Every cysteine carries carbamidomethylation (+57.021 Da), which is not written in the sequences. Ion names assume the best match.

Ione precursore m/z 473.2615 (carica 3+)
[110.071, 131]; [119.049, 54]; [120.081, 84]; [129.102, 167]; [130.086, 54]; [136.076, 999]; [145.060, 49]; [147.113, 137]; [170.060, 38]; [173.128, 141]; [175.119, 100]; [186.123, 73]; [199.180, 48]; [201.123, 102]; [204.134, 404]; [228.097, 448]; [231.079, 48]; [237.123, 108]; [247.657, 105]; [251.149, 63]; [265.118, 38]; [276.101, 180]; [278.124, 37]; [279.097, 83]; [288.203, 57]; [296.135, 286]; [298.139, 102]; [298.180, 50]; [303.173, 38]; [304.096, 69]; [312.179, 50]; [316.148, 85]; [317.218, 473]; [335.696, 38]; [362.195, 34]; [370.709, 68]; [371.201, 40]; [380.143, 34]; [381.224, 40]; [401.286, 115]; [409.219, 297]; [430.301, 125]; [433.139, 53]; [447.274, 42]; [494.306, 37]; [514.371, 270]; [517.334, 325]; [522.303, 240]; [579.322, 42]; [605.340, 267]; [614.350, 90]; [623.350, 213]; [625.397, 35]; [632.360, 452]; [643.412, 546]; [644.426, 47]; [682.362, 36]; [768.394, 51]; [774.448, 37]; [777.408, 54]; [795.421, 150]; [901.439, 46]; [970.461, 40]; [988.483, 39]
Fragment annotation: 147.113 y1 | 204.134 y2 | 317.218 y3 | 430.301 y4 | 517.334 y5 | 632.360 y6 | 795.421 y7 | 296.135 b3 | 409.219 b4 | 522.303 b5 | 623.350 b6 | 312.179 b6^2 | 901.439 b8 | 129.102 y1-H2O | 130.086 y1-NH3 | 186.123 y2-H2O | 614.350 y6-H2O | 777.408 y7-H2O | 278.124 b3-H2O | 605.340 b6-H2O | 303.173 b6-H2O^2 | 970.461 b9-H2O | 381.224 a4 | 494.306 a5 | 173.128 internal SI-CO | 201.123 internal SI | 237.123 internal TY-CO | 251.149 internal HL | 265.118 internal TY | 279.097 internal YD | 298.139 internal DSI-H2O | 316.148 internal DSI | 380.143 internal TYD | 110.071 H immonium | 136.076 Y immonium
Match: SAHLLTYDSILGK
Posterior probability: 0.99
Mods: none | Chemical formula: C64H104N16O20 | Mass error: +1.0 ppm | Matched intensity: 68% | Cleavages seen: 10 of 12 | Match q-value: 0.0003 | Observed mass: 1416.763 Da

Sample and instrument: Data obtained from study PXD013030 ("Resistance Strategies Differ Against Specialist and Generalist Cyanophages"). Recorded for this sample: organism: Synechococcus; treatment: cyanophage infection. The peptides result from digestion with trypsin. Recorded with HCD fragmentation (instrument: Q Exactive).